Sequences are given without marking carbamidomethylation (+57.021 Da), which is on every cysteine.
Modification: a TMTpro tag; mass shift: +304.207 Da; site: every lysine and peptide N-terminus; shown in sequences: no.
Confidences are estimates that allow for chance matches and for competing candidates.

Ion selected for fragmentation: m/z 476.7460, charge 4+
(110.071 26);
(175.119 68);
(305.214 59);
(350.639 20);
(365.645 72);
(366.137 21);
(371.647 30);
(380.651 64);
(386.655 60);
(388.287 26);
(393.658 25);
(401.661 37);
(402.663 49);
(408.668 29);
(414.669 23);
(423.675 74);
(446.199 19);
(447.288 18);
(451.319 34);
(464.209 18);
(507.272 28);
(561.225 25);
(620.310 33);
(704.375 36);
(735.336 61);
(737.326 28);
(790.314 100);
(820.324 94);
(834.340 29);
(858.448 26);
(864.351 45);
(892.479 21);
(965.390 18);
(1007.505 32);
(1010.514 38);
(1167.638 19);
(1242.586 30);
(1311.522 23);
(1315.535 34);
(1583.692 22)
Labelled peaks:
451.319	y1 +K
1167.638	y7
507.272	b2 +SD
737.326	b4 +DD
834.340	b5-18
305.214	cleaved tag
Proposed sequence: SDDDDRSSDRK [0.90]
Chemical formula: C63[13C]14H128N20[15N]4O31; Calculated mass: 1902.9528 Da; Error: +1.1 ppm; Share of listed intensity explained: 13%; Bond coverage: 3 of 10; Species: Mus musculus; Measured neutral mass: 1902.955 Da

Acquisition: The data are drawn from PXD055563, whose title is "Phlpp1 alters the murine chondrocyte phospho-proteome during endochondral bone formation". The sample analysed here came from Mus musculus. Recorded for this sample: material: chondrocytes; extract: total protein (unenriched); fraction: 12. The digest was prepared with trypsin. Instrument = Orbitrap Fusion Lumos.